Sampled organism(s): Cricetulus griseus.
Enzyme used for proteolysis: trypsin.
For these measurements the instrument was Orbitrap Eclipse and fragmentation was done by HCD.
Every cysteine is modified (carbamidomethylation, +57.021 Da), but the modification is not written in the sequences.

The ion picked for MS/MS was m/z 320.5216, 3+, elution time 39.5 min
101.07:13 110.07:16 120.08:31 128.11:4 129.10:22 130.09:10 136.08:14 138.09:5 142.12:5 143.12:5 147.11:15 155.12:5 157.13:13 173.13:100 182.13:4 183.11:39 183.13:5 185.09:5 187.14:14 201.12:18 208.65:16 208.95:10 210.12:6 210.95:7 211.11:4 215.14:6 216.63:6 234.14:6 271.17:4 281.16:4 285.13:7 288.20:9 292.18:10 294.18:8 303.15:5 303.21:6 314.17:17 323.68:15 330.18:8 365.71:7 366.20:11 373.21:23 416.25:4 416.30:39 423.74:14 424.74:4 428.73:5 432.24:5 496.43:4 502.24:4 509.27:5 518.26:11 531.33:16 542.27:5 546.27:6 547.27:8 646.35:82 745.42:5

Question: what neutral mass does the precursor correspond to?
The m/z less the proton mass (1.00728), all multiplied by 3, is 958.543 Da.

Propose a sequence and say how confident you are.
{"LTVDDIRK": "secure"}

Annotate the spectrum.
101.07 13 unknown
110.07 16 unknown
120.08 31 unknown
128.11 4 unknown
129.10 22 y1-18
130.09 10 y1-17
136.08 14 unknown
138.09 5 unknown
142.12 5 unknown
143.12 5 unknown
147.11 15 y1
155.12 5 unknown
157.13 13 unknown
173.13 100 unknown
182.13 4 unknown
183.11 39 unknown
183.13 5 unknown
185.09 5 unknown
187.14 14 a2
201.12 18 unknown
208.65 16 y3(2+)
208.95 10 unknown
210.12 6 unknown
210.95 7 unknown
211.11 4 unknown
215.14 6 b2
216.63 6 unknown
234.14 6 unknown
271.17 4 unknown
281.16 4 unknown
285.13 7 unknown
288.20 9 unknown
292.18 10 unknown
294.18 8 unknown
303.15 5 unknown
303.21 6 y2
314.17 17 unknown
323.68 15 y5(2+)
330.18 8 unknown
365.71 7 unknown
366.20 11 unknown
373.21 23 y6(2+)
416.25 4 unknown
416.30 39 y3
423.74 14 y7(2+)
424.74 4 unknown
428.73 5 unknown
432.24 5 unknown
496.43 4 unknown
502.24 4 unknown
509.27 5 unknown
518.26 11 unknown
531.33 16 y4
542.27 5 unknown
546.27 6 unknown
547.27 8 unknown
646.35 82 y5
745.42 5 y6

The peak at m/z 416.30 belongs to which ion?
That peak, m/z 416.30, is y3: the last 3 residues (IRK), charge 1+.